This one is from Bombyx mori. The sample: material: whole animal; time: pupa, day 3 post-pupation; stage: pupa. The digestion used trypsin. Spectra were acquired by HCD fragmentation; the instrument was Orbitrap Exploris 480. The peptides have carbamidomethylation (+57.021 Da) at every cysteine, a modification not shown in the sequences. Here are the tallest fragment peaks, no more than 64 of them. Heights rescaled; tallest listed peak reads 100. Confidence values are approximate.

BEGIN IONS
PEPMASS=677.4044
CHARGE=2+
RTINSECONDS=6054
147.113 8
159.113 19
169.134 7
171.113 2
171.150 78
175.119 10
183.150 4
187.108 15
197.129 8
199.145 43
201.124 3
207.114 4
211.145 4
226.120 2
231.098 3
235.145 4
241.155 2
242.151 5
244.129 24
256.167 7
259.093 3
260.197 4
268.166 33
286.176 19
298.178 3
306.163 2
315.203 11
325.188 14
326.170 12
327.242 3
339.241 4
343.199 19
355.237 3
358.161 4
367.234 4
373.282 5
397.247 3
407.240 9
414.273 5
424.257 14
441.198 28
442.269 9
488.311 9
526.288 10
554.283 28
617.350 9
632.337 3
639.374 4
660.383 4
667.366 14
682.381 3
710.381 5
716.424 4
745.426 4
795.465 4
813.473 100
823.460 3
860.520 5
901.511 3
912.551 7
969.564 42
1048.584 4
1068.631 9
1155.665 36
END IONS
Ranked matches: {"VVSVGVPVEDLIK": "99%"}
Error: +2.0 ppm
Share of listed intensity explained: 82%
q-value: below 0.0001
Protein match: Alanine--tRNA ligase, cytoplasmic (P21894)
Taxon: Bombyx mori
Measured neutral mass: 1352.794 Da
Ion assignments: y7 = 813.473; a2 = 171.150; b2 = 199.145; y9 = 969.564; y11 = 1155.665; b3-H2O = 268.166; int(PVED) = 441.198; int(PVEDL) = 554.283; int(SVG) = 244.129; int(VSVG) = 343.199; int(VS-CO) = 159.113; b3 = 286.176; int(VS) = 187.108; int(PVEDLI) = 667.366; b5-H2O = 424.257; int(PVE) = 326.170; y4 = 488.311; y7++ = 407.240; b5 = 442.269; y5 = 617.350; y10 = 1068.631; y1 = 147.113; int(VP) = 197.129; int(VGV) = 256.167; int(VP-CO) = 169.134; y8 = 912.551; y3 = 373.282; a5 = 414.273; y2 = 260.197; y7-H2O = 795.465; int(EDL) = 358.161; y6 = 716.424; b4-H2O = 367.234; int(SVG-H2O) = 226.120